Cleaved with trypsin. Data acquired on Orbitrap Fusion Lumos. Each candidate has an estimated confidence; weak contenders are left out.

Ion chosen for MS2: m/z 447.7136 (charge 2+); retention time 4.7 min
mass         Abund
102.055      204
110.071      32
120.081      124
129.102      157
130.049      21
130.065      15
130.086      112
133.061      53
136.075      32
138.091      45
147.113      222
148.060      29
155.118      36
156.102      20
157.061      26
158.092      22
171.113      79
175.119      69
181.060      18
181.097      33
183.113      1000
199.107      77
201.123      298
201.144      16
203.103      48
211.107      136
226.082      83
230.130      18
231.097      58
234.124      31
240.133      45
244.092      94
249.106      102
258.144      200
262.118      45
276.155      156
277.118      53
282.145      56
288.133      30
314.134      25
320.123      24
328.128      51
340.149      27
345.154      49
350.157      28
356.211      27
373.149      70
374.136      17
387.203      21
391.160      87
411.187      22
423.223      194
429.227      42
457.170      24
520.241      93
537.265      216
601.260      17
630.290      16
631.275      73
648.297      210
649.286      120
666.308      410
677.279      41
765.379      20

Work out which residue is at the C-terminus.
K, lysine.

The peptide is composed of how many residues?
The peptide has 7 residues.

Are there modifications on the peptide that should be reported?
No, nothing to report.

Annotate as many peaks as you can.
147.113 (y1) | 276.155 (y2) | 423.223 (y3) | 537.265 (y4) | 666.308 (y5) | 765.379 (y6) | 129.102 (y1-18) | 130.086 (y1-17) | 258.144 (y2-18) | 520.241 (y4-17) | 648.297 (y5-18) | 649.286 (y5-17) | 211.107 (b2-18) | 340.149 (b3-18) | 601.260 (b5-18) | 102.055 (a1) | 201.123 (a2) | 226.082 (internal EN-18) | 234.124 (internal NF-28) | 244.092 (internal EN) | 262.118 (internal NF) | 277.118 (internal FE) | 373.149 (internal ENF-18) | 391.160 (internal ENF) | 120.081 (Imm-F)

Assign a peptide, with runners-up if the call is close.
EVENFEK
Chance of being right: 0.99